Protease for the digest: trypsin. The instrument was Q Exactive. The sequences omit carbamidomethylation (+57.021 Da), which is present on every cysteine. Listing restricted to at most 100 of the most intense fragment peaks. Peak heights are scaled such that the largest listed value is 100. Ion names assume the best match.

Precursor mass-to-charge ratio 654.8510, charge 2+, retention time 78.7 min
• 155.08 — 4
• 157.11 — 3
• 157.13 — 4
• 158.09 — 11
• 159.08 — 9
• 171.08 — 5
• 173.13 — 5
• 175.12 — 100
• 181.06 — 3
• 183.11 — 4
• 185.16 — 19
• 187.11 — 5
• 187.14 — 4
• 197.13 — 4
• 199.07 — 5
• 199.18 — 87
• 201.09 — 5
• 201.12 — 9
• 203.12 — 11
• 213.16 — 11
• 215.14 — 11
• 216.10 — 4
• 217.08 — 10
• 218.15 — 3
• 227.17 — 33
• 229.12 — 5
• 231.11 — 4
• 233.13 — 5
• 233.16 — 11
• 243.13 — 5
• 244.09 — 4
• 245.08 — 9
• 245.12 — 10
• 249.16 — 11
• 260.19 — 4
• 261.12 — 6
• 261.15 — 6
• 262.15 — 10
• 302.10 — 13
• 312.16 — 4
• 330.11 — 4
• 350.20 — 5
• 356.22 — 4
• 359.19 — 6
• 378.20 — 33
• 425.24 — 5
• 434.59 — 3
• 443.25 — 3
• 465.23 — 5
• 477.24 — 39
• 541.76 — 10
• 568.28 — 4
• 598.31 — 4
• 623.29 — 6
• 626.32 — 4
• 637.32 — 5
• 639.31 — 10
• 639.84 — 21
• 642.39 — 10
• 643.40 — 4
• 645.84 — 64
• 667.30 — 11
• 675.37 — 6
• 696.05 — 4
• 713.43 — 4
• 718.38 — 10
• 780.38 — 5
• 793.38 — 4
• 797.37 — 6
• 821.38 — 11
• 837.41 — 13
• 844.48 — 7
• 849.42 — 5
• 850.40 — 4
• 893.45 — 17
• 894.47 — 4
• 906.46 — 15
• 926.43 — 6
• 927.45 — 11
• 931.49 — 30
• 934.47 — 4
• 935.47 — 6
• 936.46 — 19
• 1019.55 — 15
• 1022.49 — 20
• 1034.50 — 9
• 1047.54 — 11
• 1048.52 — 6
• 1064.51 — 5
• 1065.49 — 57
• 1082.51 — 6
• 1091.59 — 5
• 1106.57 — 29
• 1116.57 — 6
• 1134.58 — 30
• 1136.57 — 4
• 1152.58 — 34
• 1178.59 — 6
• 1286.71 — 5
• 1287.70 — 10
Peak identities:
175.12 y1 +R
262.15 y2 +S
642.39 y6
713.43 y7 +A
844.48 y8 +M
931.49 y9 +S
1082.51 y10 +E(na)
541.76 y10++
598.31 y11++ +I
227.17 b2 +LI
378.20 b3 +E(na)
465.23 b4 +S
667.30 b6 +MA
821.38 b8 +PG
934.47 b9 +I
1047.54 b10 +I
1134.58 b11 +S
157.11 y1-H2O
158.09 y1-NH3
245.12 y2-NH3
1064.51 y10-H2O
1065.49 y10-NH3
1178.59 y11-NH3
1116.57 b11-H2O
199.18 a2
350.20 a3
639.31 a6
1019.55 a10
645.84 precursor-H2O++
155.08 internal PG
173.13 internal IS-CO
183.11 internal IS-H2O
201.12 internal IS
Sequence: LIESMAPGIISR and a sodium ion in place of a proton (+21.982 Da), position not fixed by the fragments
Assignment confidence: fairly confident
Precursor neutral mass: 1307.687 Da